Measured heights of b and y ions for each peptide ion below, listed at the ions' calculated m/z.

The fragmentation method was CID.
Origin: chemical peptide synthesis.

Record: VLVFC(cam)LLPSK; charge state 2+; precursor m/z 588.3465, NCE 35
1076.617 : 3% y9 | 1029.580 : 10% b9 | 963.533 : 74% y8 | 942.548 : 3% b8 | 864.465 : 64% y7 | 845.495 : 100% b7 | 732.411 : 33% b6 | 717.396 : 41% y6 | 619.327 : 9% b5 | 557.366 : 45% y5
538.812 : 7% y9^2+ | 482.270 : 26% y8^2+ | 459.297 : 20% b4 | 444.282 : 38% y4 | 432.736 : 7% y7^2+ | 359.202 : 4% y6^2+ | 331.198 : 98% y3 | 312.228 : 15% b3 | 279.186 : 2% y5^2+ | 234.145 : 6% y2
213.160 : 25% b2

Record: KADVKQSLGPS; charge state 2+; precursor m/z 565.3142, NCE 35
1001.526 : 69% y10 | 930.489 : 58% y9 | 927.526 : 96% b9 | 870.504 : 100% b8 | 815.462 : 69% y8 | 757.420 : 16% b7 | 716.394 : 71% y7 | 670.388 : 20% b6 | 588.299 : 16% y6 | 542.330 : 42% b5
512.793 : 42% b10^2+ | 501.267 : 5% y10^2+ | 465.748 : 4% y9^2+ | 464.267 : 7% b9^2+ | 460.240 : 18% y5 | 435.756 : 4% b8^2+ | 414.235 : 40% b4 | 373.208 : 9% y4 | 315.166 : 36% b3 | 260.124 : 47% y3
203.103 : 69% y2 | 200.139 : 9% b2

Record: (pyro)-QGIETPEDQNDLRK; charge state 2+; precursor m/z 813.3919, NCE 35
1479.671 : 5% b13 | 1215.596 : 8% y10 | 1114.549 : 100% y9 | 1017.496 : 5% y8 | 888.453 : 22% y7 | 853.357 : 3% b8 | 773.426 : 57% y6 | 757.876 : 1% y13^2+ | 740.339 : 1% b13^2+ | 738.330 : 3% b7
729.365 : 2% y12^2+ | 672.823 : 6% y11^2+ | 645.368 : 10% y5 | 608.302 : 46% y10^2+ | 557.778 : 44% y9^2+ | 531.325 : 4% y4 | 512.235 : 18% b5 | 509.252 : 2% y8^2+ | 444.730 : 2% y7^2+ | 416.298 : 20% y3
411.187 : 5% b4 | 303.214 : 3% y2 | 282.145 : 5% b3

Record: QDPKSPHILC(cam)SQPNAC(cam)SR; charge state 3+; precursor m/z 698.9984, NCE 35
1305.604 : 1% y11 | 1192.520 : 9% y10 | 1079.436 : 19% y9 | 960.938 : 1% b17^2+ | 926.451 : 100% y16^2+ | 919.405 : 20% y8 | 917.422 : 5% b16^2+ | 903.468 : 2% b8 | 877.925 : 2% y15^2+ | 837.407 : 2% b15^2+
832.373 : 7% y7 | 813.877 : 10% y14^2+ | 790.384 : 4% b7 | 770.361 : 11% y13^2+ | 721.835 : 5% y12^2+ | 704.314 : 52% y6 | 653.325 : 9% b6 | 632.311 : 10% b11^2+ | 607.262 : 4% y5 | 596.763 : 6% y10^2+
588.795 : 6% b10^2+ | 540.221 : 5% y9^2+ | 508.780 : 5% b9^2+ | 493.219 : 2% y4 | 452.238 : 5% b8^2+ | 422.182 : 4% y3 | 395.696 : 1% b7^2+ | 352.661 : 6% y6^2+ | 244.093 : 4% b2

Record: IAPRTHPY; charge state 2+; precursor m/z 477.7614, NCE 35
773.442 : 5% b7 | 770.394 : 18% y6 | 676.389 : 100% b6 | 421.219 : 8% y7^2+ | 387.224 : 8% b7^2+ | 385.701 : 44% y6^2+ | 338.698 : 2% b6^2+ | 279.134 : 82% y2 | 270.169 : 4% b5^2+ | 185.128 : 5% b2
182.081 : 10% y1

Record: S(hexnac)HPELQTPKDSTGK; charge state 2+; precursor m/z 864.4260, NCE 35
1524.718 : 5% b12 | 1300.674 : 8% y12 | 833.436 : 3% y8 | 762.862 : 100% b12^2+ | 732.389 : 2% y7 | 650.841 : 10% y12^2+

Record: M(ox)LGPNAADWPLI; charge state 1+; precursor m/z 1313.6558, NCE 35
1182.561 : 32% b11 | 1166.620 : 2% y11 | 1069.477 : 4% b10 | 1053.536 : 25% y10 | 996.515 : 11% y9 | 972.424 : 100% b9 | 786.345 : 35% b8 | 785.419 : 1% y7 | 671.318 : 8% b7 | 600.281 : 4% b6
529.244 : 1% b5 | 528.318 : 6% y4

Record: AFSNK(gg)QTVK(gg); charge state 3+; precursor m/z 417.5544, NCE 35
790.384 : 4% b6 | 662.326 : 6% b5 | 590.309 : 9% y8^2+ | 589.330 : 6% y4 | 516.775 : 100% y7^2+ | 495.754 : 62% b8^2+ | 473.259 : 9% y6^2+ | 461.272 : 30% y3 | 446.220 : 23% b7^2+ | 395.696 : 20% b6^2+
360.224 : 43% y2 | 331.666 : 6% b5^2+ | 306.145 : 3% b3 | 295.169 : 5% y4^2+ | 261.156 : 74% y1 | 231.140 : 4% y3^2+ | 219.113 : 33% b2 | 180.616 : 2% y2^2+

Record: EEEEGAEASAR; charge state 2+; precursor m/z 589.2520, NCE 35
1003.385 : 1% b10 | 932.348 : 2% b9 | 919.412 : 18% y9 | 845.316 : 5% b8 | 790.369 : 29% y8 | 774.279 : 6% b7 | 661.326 : 91% y7 | 645.236 : 6% b6 | 604.305 : 23% y6 | 574.199 : 2% b5
533.268 : 100% y5 | 524.731 : 2% y10^2+ | 517.178 : 6% b4 | 460.209 : 11% y9^2+ | 404.225 : 84% y4 | 395.688 : 3% y8^2+ | 388.135 : 4% b3 | 333.188 : 55% y3 | 259.092 : 21% b2 | 246.156 : 14% y2
175.119 : 3% y1

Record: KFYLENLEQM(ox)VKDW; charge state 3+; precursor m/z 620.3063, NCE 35
1411.693 : 6% b11 | 1165.589 : 2% b9 | 1037.530 : 17% b8 | 951.424 : 10% y7 | 908.488 : 20% b7 | 865.908 : 5% y13^2+ | 827.911 : 100% b13^2+ | 822.381 : 35% y6 | 795.404 : 21% b6 | 792.374 : 2% y12^2+
770.397 : 30% b12^2+ | 710.842 : 5% y11^2+ | 706.350 : 23% b11^2+ | 694.323 : 26% y5 | 681.361 : 14% b5 | 656.816 : 24% b10^2+ | 654.300 : 5% y10^2+ | 589.779 : 7% y9^2+ | 583.298 : 11% b9^2+ | 552.318 : 15% b4
547.287 : 28% y4 | 532.758 : 9% y8^2+ | 519.269 : 16% b8^2+ | 476.216 : 6% y7^2+ | 454.747 : 10% b7^2+ | 448.219 : 34% y3 | 439.234 : 5% b3 | 411.694 : 24% y6^2+ | 398.205 : 2% b6^2+ | 347.665 : 4% y5^2+
320.124 : 23% y2 | 276.171 : 2% b2 | 274.147 : 2% y4^2+ | 205.097 : 8% y1

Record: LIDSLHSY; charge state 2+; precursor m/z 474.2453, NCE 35
834.399 : 4% y7 | 766.409 : 5% b7 | 721.315 : 100% y6 | 679.377 : 3% b6 | 606.288 : 7% y5 | 519.256 : 2% y4 | 429.234 : 3% b4 | 417.703 : 2% y7^2+ | 406.172 : 3% y3 | 383.708 : 6% b7^2+
361.161 : 2% y6^2+ | 342.202 : 6% b3 | 340.192 : 1% b6^2+ | 269.113 : 2% y2 | 227.175 : 29% b2 | 182.081 : 6% y1